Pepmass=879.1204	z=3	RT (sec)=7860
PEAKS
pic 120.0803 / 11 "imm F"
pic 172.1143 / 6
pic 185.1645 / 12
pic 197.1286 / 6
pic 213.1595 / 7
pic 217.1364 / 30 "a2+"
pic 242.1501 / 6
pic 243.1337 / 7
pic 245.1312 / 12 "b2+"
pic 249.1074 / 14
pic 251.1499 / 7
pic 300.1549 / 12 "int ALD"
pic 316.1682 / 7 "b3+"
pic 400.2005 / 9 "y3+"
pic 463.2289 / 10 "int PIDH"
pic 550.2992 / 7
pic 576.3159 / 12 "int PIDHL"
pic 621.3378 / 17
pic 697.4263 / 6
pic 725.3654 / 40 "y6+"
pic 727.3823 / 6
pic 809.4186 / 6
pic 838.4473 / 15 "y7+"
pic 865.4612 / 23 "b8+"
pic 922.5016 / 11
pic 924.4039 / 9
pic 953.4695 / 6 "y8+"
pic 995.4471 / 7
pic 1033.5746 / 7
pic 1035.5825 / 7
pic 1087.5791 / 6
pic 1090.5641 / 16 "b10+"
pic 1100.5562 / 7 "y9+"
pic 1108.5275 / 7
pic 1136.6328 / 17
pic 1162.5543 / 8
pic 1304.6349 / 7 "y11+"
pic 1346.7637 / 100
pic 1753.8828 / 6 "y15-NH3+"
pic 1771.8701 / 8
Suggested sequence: MIALDLHAPQIQGFFDIPIDHLM
Conf.: 90%
Monoisotopic mass: 2634.3338 Da; Precursor error: +2.1 ppm; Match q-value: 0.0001; Taxon: Staphylococcus aureus; Observed mass: 2634.339 Da

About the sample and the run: The origin of the sample is Staphylococcus aureus. Digest: trypsin. MS instrument: Orbitrap Fusion Lumos.